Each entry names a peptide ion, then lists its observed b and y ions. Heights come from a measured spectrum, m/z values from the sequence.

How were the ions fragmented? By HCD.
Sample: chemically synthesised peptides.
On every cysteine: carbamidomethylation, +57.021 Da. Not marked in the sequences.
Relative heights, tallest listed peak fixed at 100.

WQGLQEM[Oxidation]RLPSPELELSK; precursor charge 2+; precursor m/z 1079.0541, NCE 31
147.113,49.2 [y1];
234.145,100.0 [y2];
315.145,54.5 [b2];
347.229,66.7 [y3];
372.167,23.2 [b3];
476.271,35.9 [y4];
485.251,21.3 [b4];
589.356,40.3 [y5];
815.451,52.0 [y7];
841.422,34.5 [b14++];
902.483,20.5 [y8];
905.943,64.6 [b15++];
921.985,52.0 [y16++];
986.014,37.3 [y17++];
999.536,57.8 [y9];
1158.572,45.4 [b9];
1268.721,22.4 [y11];
1342.657,32.5 [b11];
1568.753,32.3 [b13];
1810.879,24.0 [b15]

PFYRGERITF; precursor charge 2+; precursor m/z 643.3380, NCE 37
166.086,56.4 [y1];
245.128,58.4 [b2];
267.134,35.9 [y2];
375.682,4.3 [b6++];
408.192,7.9 [b3];
439.746,22.7 [y7++];
453.733,100.0 [b7++];
510.275,12.8 [b8++];
521.277,24.6 [y8++];
536.319,21.0 [y4];
560.799,19.2 [b9++];
564.293,19.9 [b4];
594.812,8.7 [y9++];
621.314,32.3 [b5];
665.362,4.4 [y5];
722.383,66.9 [y6];
750.357,30.8 [b6];
1041.548,4.6 [y8]

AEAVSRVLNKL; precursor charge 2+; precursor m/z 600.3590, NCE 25
132.102,9.9 [y1];
201.087,75.1 [b2];
260.197,43.3 [y2];
272.124,49.0 [b3];
371.193,19.9 [b4];
374.240,37.8 [y3];
464.801,12.2 [y8++];
487.324,11.1 [y4];
500.319,90.6 [y9++];
534.812,45.5 [b10++];
564.840,25.9 [y10++];
614.326,10.5 [b6];
713.394,22.6 [b7];
742.493,8.7 [y6];
826.478,95.4 [b8];
829.525,53.0 [y7];
928.594,23.1 [y8];
940.521,100.0 [b9];
999.631,52.4 [y9]

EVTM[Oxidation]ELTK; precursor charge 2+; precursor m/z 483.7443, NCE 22
147.113,27.6 [y1];
229.118,16.7 [b2];
248.160,37.3 [y2];
319.165,2.1 [y5++];
330.166,0.9 [b3];
361.245,12.5 [y3];
369.689,100.0 [y6++];
419.223,3.6 [y7++];
490.287,31.9 [y4];
606.244,0.4 [b5];
637.323,28.1 [y5];
719.328,1.3 [b6];
738.370,77.1 [y6];
820.376,0.9 [b7];
837.439,1.5 [y7]

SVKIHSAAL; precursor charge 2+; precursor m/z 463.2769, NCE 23
132.102,12.7 [y1];
187.108,34.8 [b2];
203.139,41.6 [y2];
274.176,4.0 [y3];
283.176,2.4 [b5++];
315.203,3.4 [b3];
326.692,12.5 [b6++];
361.208,9.8 [y4];
362.211,41.0 [b7++];
370.227,28.2 [y7++];
397.730,100.0 [b8++];
419.761,6.4 [y8++];
428.287,7.7 [b4];
498.267,12.0 [y5];
565.346,22.4 [b5];
611.351,14.1 [y6];
652.378,9.2 [b6];
723.415,29.1 [b7];
739.446,76.2 [y7];
794.452,16.4 [b8]